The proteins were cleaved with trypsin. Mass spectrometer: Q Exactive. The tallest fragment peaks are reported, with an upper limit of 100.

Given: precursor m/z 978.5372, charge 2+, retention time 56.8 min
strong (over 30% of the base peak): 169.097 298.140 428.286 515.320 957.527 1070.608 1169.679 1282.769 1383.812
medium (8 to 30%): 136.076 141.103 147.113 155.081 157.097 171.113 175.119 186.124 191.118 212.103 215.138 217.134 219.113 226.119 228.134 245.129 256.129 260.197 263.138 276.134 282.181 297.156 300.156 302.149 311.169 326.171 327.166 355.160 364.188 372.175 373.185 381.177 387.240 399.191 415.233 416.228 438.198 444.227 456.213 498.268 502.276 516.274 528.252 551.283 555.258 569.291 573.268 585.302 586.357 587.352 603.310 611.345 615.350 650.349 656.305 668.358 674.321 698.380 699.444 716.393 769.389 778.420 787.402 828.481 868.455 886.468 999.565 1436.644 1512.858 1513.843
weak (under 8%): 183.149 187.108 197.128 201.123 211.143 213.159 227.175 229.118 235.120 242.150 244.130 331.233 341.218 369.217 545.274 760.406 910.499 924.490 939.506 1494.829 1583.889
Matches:
1) AFGPAETLVLEEIASPAIK (99%)
Mods: none; Molecular formula: C90H146N20O28; Bond coverage: 17 of 18; Order not shown by the fragments: A1-F2
Ion assignments: 428.286: y4; 1070.608: y10; 1169.679: y11; 957.527: y9; 1383.812: y13; 515.320: y5; 1282.769: y12; 169.097: int(PA); 298.140: int(PAE); 226.119: int(GPA); 586.357: y6; 355.160: int(GPAE); 828.481: y8; 699.444: y7; 1512.858: y14; 260.197: y2; 155.081: int(GP); 302.149: int(FGP); 769.389: b8-H2O; 147.113: y1; 886.468: b9; 191.118: a2; 611.345: int(PAETLV); 141.103: int(PA-CO); 256.129: int(ASP); 327.166: int(ASPA); 656.305: b7-H2O; 573.268: b6; 444.227: b5; 282.181: int(PAI); 868.455: b9-H2O; 787.402: b8; 555.258: b6-H2O; 276.134: b3; 372.175: int(LEE); 373.185: b4; 215.138: int(TL); 999.565: b10; 219.113: b2; 674.321: b7; 399.191: int(PAET); 416.228: a5; 1583.889: y15; 369.217: int(IASP); 197.128: int(TL-H2O); 331.233: y3; 545.274: a6; 213.159: int(LV); 939.506: y9-H2O; 1494.829: y14-H2O